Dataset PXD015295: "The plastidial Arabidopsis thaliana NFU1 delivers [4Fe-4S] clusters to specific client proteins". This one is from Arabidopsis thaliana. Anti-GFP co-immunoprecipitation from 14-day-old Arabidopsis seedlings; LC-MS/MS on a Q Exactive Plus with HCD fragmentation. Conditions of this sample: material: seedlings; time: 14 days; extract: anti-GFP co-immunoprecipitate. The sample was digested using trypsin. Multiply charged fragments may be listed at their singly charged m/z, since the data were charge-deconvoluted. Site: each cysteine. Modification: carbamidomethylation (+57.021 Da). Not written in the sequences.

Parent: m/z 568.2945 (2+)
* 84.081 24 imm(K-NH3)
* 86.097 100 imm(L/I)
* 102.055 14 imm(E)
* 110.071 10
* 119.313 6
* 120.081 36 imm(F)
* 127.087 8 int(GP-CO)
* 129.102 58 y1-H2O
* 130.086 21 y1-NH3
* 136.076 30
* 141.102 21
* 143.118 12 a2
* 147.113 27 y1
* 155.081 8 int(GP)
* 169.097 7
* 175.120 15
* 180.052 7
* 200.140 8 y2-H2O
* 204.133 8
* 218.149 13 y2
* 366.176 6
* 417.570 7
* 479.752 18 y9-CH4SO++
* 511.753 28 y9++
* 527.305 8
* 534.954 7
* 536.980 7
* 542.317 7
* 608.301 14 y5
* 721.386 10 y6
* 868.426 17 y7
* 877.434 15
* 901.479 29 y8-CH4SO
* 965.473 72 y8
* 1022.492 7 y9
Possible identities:
1. IGPM[Oxidation]LNEFAK (prob. 99%)
Calculated mass: 1134.5743 Da
Precursor error: +0.1 ppm
Bonds covered: 7 of 9
Observed mass: 1134.574 Da